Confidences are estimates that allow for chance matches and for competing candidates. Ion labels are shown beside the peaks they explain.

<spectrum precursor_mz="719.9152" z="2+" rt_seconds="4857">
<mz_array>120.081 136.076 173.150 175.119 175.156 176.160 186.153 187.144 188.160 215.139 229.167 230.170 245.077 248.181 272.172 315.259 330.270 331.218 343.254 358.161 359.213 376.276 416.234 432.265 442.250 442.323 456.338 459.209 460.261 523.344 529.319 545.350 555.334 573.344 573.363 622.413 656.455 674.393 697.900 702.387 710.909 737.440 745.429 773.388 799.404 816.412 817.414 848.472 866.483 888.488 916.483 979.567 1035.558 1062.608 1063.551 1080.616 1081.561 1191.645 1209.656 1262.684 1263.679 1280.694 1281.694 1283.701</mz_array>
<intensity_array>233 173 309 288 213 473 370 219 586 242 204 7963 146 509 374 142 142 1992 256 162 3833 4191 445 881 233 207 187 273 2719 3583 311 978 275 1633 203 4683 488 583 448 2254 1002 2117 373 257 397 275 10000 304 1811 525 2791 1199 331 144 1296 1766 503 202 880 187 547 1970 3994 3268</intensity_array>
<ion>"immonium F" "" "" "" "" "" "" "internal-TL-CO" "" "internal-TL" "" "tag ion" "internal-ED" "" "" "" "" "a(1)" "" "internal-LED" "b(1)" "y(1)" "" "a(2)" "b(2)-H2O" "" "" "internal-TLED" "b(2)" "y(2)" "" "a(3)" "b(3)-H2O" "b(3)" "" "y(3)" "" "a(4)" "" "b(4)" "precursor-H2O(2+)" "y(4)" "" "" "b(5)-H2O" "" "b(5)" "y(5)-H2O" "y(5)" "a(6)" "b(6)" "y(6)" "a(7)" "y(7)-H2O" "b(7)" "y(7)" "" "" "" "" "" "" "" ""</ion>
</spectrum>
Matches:
1. (+229.16)-ETLEDVFK(+229.16) - very high, 99%
Mods: a TMT 6/10/11-plex tag on the N-terminus and a TMT 6/10/11-plex tag on K8
Chemical formula: C60[13C]8H109N11[15N]2O20
Error: +2.6 ppm
Explained intensity: 76%
Source protein: Vacuolar protein sorting-associated protein 45 (Vps45, Q9VHB5)
Protein positions: 475-482

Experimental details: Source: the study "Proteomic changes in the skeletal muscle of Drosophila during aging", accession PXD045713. Material from Drosophila melanogaster was analysed. Sample conditions: run type: fraction series; strain: w1118; material: thorax (skeletal muscle), male; mixed conditions: age 1 week and 8 weeks; fraction: 12. The digesting enzyme was trypsin. Data were collected with HCD fragmentation on Orbitrap Fusion.